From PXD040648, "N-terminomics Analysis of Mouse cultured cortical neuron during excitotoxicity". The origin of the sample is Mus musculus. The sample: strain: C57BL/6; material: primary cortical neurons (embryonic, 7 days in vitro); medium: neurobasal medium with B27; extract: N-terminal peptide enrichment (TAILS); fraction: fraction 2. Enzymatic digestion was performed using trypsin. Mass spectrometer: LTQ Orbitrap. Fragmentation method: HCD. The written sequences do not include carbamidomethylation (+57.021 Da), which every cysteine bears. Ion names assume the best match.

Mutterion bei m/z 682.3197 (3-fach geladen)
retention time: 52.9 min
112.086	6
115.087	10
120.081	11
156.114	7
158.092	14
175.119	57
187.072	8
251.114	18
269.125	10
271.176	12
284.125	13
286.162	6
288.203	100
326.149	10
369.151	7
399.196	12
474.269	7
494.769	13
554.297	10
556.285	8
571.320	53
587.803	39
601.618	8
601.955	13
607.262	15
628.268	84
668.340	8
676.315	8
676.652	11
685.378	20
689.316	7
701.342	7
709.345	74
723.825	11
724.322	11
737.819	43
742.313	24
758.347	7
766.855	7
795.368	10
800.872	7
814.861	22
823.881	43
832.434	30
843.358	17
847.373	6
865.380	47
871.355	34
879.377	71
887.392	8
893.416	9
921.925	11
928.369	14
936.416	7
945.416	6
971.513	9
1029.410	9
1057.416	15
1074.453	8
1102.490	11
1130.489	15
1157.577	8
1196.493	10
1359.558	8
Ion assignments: {"175.12": "y(1)", "288.20": "y(2)", "474.27": "y(4)", "571.32": "y(5)", "286.16": "y(5)^2+", "832.43": "y(7)", "494.77": "y(8)^2+", "587.80": "y(10)^2+", "709.35": "y(13)^2+", "766.86": "y(14)^2+", "795.37": "y(15)^2+", "823.88": "y(16)^2+", "399.20": "b(3)", "628.27": "b(6)", "742.31": "b(8)", "871.36": "b(9)", "928.37": "b(10)", "1057.42": "b(11)", "607.26": "b(12)^2+", "737.82": "b(14)^2+", "814.86": "b(16)^2+", "879.38": "b(17)^2+", "158.09": "y(1)-NH3", "271.18": "y(2)-NH3", "554.30": "y(5)-NH3", "668.34": "y(6)-NH3", "971.51": "y(8)-NH3", "1157.58": "y(10)-NH3", "758.35": "y(14)-NH3^2+", "893.42": "y(17)-NH3^2+", "1196.49": "b(12)-NH3", "843.36": "a(9)", "676.32": "precursor-H2O^3+", "676.65": "precursor-NH3^3+", "187.07": "GE internal", "269.13": "NPG internal", "284.13": "PGE internal", "112.09": "immonium R-NH3", "120.08": "immonium F"}
Suggested sequence: [Acetyl]-AERGGDGGEGERFNPGELR (almost certain)
PTMs: acetylation on the N-terminus
Elemental formula: C83H129N29O32
Theoretical neutral mass: 2043.9358 Da
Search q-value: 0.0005
Protein match: Transcription elongation regulator 1 (Tcerg1, Q8CGF7)
Protein's organism: Mus musculus
Residues whose order the peaks leave open: A1-R3, F13-N14